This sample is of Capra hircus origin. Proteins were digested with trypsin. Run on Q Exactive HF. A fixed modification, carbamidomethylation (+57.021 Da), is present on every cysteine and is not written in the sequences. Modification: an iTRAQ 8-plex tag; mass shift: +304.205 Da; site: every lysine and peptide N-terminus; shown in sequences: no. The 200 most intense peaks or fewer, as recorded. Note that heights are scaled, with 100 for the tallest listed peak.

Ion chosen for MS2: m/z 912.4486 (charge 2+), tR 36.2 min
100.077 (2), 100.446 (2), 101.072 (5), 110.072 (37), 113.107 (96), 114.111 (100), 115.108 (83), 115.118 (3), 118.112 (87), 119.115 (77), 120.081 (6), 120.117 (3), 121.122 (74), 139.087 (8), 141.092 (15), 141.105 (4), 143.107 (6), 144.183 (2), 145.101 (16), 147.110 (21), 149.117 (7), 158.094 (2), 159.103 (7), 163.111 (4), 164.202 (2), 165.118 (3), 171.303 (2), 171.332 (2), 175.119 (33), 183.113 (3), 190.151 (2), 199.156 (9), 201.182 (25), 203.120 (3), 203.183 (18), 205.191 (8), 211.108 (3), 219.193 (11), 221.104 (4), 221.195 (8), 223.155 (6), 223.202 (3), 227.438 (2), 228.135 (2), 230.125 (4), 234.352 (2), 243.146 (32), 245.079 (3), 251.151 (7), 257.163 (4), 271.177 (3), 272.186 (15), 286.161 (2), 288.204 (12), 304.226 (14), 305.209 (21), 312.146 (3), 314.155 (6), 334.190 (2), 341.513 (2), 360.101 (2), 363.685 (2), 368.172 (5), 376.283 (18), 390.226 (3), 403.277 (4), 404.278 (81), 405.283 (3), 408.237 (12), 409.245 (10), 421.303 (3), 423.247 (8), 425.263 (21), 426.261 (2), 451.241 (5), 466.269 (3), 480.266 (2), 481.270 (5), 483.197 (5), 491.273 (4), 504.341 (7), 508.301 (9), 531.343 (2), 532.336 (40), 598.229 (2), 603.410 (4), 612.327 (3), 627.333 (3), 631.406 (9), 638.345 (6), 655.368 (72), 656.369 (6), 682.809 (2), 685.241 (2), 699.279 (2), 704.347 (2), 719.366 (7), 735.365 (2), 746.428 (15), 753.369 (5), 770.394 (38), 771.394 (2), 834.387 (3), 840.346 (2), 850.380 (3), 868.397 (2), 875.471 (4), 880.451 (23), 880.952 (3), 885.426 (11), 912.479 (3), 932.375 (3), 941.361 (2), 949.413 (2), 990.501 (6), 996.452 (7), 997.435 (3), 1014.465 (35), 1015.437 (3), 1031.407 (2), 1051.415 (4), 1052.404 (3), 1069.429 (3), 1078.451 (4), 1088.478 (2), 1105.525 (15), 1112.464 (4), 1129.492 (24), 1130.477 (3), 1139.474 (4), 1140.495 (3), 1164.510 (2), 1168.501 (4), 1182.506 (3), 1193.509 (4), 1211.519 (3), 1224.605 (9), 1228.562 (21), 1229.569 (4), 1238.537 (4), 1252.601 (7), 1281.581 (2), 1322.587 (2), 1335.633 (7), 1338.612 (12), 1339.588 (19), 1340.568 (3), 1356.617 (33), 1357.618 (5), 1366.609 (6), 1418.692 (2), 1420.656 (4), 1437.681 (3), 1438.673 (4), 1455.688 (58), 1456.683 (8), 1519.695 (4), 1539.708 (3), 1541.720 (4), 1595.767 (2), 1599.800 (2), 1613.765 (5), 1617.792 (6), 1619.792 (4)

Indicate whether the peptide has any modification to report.
Yes, this peptide carries oxidation on M9.

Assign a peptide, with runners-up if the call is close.
VQVDEDDFM(+15.99)HIR, 0.99

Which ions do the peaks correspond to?
114.111: reporter
113.107: reporter
118.112: reporter
115.108: reporter
404.278: b1
119.115: reporter
121.122: reporter
655.368: y5-CH4SO
532.336: b2
770.394: y6-CH4SO
110.072: imm H
1014.465: y8-CH4SO
1356.617: y11-CH4SO
175.119: y1
1129.492: y9-CH4SO
880.451: parent-CH4SO 2+
305.209: whole tag
1228.562: y10-CH4SO
425.263: y3
376.283: a1
1105.525: b7
746.428: b4
408.237: y3-NH3
288.204: y2
631.406: b3
508.301: y4-CH4SO
1224.605: a8
719.366: y5
1335.633: b9-CH4SO
1252.601: b8
504.341: a2
990.501: b6
656.369: y5-CH4SO iso1
1357.618: y11-CH4SO iso1
101.072: imm Q
1229.569: y10-CH4SO iso1
1078.451: y8
603.410: a3
1519.695: b10-NH3
875.471: b5
1193.509: y9
834.387: y6
271.177: y2-NH3
880.952: parent-CH4SO 2+ iso1
115.118: reporter
932.375: y7-NH3
405.283: b1 iso1
120.117: reporter
771.394: y6-CH4SO iso1
158.094: y1-NH3
949.413: y7
360.101: internal-DED

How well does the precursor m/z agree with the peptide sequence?
0.0 ppm, based on a calculated m/z of 912.4486.

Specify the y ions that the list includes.
y1, y2, y3, y5, y6, y7, y8 and y9.

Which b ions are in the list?
b1, b2, b3, b4, b5, b6, b7 and b8.